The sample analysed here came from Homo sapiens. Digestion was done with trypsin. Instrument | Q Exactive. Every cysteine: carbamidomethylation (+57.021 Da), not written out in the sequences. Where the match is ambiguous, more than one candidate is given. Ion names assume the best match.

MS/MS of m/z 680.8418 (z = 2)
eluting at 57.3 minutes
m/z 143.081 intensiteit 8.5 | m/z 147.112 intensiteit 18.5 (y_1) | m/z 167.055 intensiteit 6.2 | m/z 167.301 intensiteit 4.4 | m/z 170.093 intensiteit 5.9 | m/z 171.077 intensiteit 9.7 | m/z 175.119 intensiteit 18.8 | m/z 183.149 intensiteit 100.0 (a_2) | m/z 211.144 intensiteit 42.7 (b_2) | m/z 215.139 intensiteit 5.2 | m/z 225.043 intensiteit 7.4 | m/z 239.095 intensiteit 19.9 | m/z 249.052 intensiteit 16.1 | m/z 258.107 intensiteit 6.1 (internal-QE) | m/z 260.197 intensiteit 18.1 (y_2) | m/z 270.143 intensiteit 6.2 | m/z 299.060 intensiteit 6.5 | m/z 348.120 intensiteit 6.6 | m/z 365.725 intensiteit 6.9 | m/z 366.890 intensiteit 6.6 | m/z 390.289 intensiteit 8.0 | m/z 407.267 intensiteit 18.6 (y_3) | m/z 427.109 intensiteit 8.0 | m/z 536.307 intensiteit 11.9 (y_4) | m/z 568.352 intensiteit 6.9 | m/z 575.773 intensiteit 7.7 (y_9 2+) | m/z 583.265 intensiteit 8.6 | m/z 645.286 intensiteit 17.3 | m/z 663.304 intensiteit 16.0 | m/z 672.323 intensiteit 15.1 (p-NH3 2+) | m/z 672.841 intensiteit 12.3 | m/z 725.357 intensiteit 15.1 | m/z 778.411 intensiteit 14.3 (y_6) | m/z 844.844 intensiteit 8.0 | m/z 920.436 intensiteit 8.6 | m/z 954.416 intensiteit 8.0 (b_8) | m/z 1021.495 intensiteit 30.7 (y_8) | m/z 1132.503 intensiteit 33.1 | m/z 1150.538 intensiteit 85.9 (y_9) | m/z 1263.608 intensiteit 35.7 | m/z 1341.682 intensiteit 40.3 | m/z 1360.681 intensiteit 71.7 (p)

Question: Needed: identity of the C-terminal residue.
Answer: K (lysine).

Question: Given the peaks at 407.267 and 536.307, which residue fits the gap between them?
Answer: The residue matching the gap of 129.040 is glutamate (E), residue mass 129.043.

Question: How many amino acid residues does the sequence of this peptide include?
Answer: 11 residues long.

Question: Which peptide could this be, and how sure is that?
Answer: PLENENQEFLK
Confidence: 99%
Runners-up: none

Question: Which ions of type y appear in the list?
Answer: y1, y2, y3, y4, y6, y8 and y9.

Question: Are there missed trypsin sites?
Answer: Missed cleavages: none.

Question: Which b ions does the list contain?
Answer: b2 and b8.

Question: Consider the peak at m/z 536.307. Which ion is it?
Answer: m/z 536.307 represents y_4, namely the last 4 residues (EFLK), charge 1+.